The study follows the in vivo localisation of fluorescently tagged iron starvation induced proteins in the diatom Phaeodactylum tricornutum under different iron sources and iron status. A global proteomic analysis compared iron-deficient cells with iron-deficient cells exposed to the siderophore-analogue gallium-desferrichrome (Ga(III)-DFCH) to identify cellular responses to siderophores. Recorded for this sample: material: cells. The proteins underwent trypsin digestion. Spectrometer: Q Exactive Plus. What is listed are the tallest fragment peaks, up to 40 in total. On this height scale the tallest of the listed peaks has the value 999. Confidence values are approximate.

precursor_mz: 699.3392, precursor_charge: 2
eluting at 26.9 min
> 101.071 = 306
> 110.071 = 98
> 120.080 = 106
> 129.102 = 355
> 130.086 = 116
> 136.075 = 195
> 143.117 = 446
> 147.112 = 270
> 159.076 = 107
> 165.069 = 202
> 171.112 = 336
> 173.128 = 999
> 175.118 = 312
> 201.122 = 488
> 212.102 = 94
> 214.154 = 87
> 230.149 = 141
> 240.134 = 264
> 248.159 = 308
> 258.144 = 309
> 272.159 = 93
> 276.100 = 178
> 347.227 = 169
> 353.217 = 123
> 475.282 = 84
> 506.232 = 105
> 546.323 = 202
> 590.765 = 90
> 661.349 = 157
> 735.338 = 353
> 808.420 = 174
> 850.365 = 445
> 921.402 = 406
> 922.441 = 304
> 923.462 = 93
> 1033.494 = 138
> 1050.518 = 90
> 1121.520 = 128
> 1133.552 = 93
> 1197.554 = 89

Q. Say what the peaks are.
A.
173.128  a2
201.122  b2
129.102  y1-H2O
248.159  y2
101.071  immonium Q
147.112  y1
546.323  y5
276.100  internal M[+15.9949]Q
808.420  y7
347.227  y3
661.349  y6
230.149  y2-H2O
1033.494  y9-NH3
130.086  y1-NH3
120.080  immonium F
1133.552  y10-CH4SO
1050.518  y9
590.765  y10-NH3 2+
1197.554  y10
475.282  y4

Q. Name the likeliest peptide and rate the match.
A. TVM[+15.9949]QNFDAQVTK, 99%

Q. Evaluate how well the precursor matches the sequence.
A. Error -1.3 ppm vs. calculated m/z 699.3401.

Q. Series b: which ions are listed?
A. b2.